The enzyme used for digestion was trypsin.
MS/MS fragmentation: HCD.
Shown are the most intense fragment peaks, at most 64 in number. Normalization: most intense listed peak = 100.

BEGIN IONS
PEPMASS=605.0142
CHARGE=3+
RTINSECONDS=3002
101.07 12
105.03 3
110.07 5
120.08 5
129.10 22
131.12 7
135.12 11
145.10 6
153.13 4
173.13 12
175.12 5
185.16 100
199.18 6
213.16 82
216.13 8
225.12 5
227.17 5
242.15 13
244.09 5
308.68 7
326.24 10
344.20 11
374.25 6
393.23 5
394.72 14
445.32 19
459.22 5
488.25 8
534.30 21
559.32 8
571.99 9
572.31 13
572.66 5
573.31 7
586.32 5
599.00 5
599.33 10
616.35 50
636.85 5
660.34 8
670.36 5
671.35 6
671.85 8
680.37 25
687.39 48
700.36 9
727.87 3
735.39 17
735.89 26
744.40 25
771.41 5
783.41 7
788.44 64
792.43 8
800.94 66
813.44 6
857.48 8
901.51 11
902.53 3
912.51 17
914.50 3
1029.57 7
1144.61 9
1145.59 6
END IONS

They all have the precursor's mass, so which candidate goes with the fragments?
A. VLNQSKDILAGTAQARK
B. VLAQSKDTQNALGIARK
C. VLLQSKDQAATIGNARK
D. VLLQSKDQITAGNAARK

Answer: D

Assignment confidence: almost certain, 99%
Assignments: 101.07 -> imm(Q) | 129.10 -> y1-H2O | 185.16 -> a2 | 199.18 -> internal LL-CO | 213.16 -> b2 | 216.13 -> internal SK | 227.17 -> internal LL | 242.15 -> internal LQ | 244.09 -> internal DQ | 308.68 -> y6++ | 326.24 -> b3 | 344.20 -> y7++ | 374.25 -> y3 | 394.72 -> y8++ | 459.22 -> internal QSKD | 534.30 -> y15+++ | 559.32 -> y5 | 571.99 -> y16+++ | 599.00 -> parent-H2O+++ | 599.33 -> parent-NH3+++ | 616.35 -> y6 | 636.85 -> y12++ | 670.36 -> y7-NH3 | 671.85 -> y13-NH3++ | 680.37 -> y13++ | 687.39 -> y7 | 735.39 -> y14-H2O++ | 735.89 -> y14-NH3++ | 744.40 -> y14++ | 771.41 -> y8-NH3 | 788.44 -> y8 | 792.43 -> y15-NH3++ | 800.94 -> y15++ | 857.48 -> y16++ | 901.51 -> y9 | 912.51 -> b8 | 1029.57 -> y10 | 1144.61 -> y11